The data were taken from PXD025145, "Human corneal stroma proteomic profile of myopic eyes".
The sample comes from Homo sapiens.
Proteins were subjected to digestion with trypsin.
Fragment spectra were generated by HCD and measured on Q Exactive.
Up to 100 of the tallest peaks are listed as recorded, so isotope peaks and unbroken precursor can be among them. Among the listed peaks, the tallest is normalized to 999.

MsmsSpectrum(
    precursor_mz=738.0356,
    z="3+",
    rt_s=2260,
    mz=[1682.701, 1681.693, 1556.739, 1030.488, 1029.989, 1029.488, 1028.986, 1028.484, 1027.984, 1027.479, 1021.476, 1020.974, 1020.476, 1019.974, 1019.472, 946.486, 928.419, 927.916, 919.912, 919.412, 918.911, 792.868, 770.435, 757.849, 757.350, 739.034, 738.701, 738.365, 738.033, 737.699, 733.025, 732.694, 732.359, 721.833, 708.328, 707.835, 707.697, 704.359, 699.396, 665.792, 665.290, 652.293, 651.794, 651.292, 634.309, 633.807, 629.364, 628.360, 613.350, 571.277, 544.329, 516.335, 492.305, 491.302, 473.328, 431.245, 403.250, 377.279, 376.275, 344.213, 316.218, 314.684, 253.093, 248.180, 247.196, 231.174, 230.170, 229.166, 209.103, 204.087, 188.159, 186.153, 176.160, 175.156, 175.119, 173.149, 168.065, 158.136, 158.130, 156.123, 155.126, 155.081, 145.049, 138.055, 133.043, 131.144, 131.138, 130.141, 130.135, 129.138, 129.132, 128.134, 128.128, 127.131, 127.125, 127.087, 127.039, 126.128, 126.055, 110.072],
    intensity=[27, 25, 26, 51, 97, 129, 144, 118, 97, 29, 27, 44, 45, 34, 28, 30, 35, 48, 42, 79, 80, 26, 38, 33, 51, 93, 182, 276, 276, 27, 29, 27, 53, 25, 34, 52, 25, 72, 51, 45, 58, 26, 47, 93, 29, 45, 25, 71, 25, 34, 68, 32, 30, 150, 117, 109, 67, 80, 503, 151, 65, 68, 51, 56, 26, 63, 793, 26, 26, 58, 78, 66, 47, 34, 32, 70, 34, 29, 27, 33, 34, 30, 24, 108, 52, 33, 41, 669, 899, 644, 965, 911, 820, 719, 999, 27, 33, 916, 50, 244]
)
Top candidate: no confident match